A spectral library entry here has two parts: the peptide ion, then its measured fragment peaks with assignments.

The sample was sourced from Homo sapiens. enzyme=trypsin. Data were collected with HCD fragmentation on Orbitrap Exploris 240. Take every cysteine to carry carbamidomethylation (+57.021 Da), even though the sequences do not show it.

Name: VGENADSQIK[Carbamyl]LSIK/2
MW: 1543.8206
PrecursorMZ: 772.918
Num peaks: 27
129.102 321 a2
134.157 186
157.098 349 b2
228.053 999
228.084 442
286.140 223 b3
301.118 248 int GEN
347.231 496 y3
355.161 309
449.195 225
460.311 359 y4
506.948 283
620.387 245
631.415 394 y5
669.275 242
715.393 243
886.883 244
915.423 324
959.592 378 y8
1010.842 242
1012.561 246
1016.465 453
1031.636 450
1032.609 263
1057.600 220 y9-NH3
1074.625 279 y9
1102.626 230
Match probability: 90%